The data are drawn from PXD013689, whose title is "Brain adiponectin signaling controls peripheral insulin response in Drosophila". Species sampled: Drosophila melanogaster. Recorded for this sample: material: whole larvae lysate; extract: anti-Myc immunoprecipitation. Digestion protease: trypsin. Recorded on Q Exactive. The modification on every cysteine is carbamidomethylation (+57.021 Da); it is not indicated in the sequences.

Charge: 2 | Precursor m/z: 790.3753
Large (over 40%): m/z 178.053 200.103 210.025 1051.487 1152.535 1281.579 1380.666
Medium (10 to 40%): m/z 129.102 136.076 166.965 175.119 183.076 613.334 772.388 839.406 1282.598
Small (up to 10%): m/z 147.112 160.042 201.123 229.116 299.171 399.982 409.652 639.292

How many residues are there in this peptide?
Residues: 13.

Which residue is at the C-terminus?
It is arginine (R).

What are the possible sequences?
AQVETPDTVYWDR
Certainty: 99%
Alternatives: none close

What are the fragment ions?
* 175.119 = y1
* 639.292 = y4
* 839.406 = y6
* 1051.487 = y8
* 1152.535 = y9
* 1281.579 = y10
* 1380.666 = y11
* 200.103 = b2
* 299.171 = b3
* 183.076 = b2-NH3
* 201.123 = int TV
* 136.076 = imm(Y)